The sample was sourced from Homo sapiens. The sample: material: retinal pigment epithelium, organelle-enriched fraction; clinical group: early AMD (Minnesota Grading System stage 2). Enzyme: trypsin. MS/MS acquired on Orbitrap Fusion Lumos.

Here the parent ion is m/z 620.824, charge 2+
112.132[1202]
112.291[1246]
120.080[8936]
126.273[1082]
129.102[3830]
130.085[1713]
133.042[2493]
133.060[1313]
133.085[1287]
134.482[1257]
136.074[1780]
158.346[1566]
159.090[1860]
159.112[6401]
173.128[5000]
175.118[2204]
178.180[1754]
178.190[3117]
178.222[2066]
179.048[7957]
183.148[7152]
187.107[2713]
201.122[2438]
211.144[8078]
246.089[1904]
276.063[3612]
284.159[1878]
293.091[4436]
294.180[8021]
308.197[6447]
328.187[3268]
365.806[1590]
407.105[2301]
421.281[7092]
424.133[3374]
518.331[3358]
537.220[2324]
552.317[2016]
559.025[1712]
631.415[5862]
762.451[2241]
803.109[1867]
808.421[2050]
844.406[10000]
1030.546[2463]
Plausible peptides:
* SVPLPPLIMNC[+57.0215], 99%
Modified residues: carbamidomethylation on C11 | Elemental formula: C55H93N13O15S2 | Calculated mass: 1239.6356 Da | Organism: Homo sapiens | Neutral mass: 1239.633 Da | Residues the ladder does not order: S1-V2, P5-L7
Fragment ions: y1+ (179.05); y2+ (293.09); y3+ (424.13); y4+ (537.22); y7+ (844.41); b2+ (187.11); b3+ (284.16); y2-NH3+ (276.06); y3-NH3+ (407.11); a2+ (159.11); internal-PLP (308.20); internal-LPPL (421.28); internal-PLPPL (518.33); internal-PPLIM (552.32); internal-PLPPLI (631.42); imm. C(cam) (133.04)